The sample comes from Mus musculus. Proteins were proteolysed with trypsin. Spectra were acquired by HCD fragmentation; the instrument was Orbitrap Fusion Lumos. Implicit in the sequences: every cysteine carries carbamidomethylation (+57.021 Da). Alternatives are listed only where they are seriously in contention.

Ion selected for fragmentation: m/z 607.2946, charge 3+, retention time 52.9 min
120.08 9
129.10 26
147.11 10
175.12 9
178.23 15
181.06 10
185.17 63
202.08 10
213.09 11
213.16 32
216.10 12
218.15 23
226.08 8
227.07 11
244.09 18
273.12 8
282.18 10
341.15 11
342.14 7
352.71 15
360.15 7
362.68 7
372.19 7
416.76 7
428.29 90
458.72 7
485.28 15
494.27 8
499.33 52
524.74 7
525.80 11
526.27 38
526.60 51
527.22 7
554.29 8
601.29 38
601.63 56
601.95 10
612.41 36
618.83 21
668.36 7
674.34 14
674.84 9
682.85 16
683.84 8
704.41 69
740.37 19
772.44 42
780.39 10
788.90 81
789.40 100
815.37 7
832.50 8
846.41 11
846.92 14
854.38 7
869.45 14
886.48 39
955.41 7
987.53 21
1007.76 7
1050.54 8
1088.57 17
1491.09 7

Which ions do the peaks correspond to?
175.12 (y1+ +R), 494.27 (y4+ +TFA), 704.41 (y6+ +PL), 352.71 (y6++), 832.50 (y7+ +K), 416.76 (y7++), 525.80 (y9++ +SM), 618.83 (y11++ +GE), 682.85 (y12++ +Q), 740.37 (y13++ +D), 788.90 (y14++ +P), 526.27 (y14+++), 846.41 (y15++ +D), 244.09 (b2+ +QD), 341.15 (b3+ +P), 674.34 (y12-NH3++), 780.39 (y14-NH3++), 226.08 (b2-H2O+), 227.07 (b2-NH3+), 216.10 (a2+), 601.29 (p-H2O+++), 601.63 (p-NH3+++), 120.08 (immonium F), 526.60 (y14+++ M+1), 789.40 (y14++ M+1)

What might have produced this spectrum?
QDPDQGESMKPLTFAR (99%)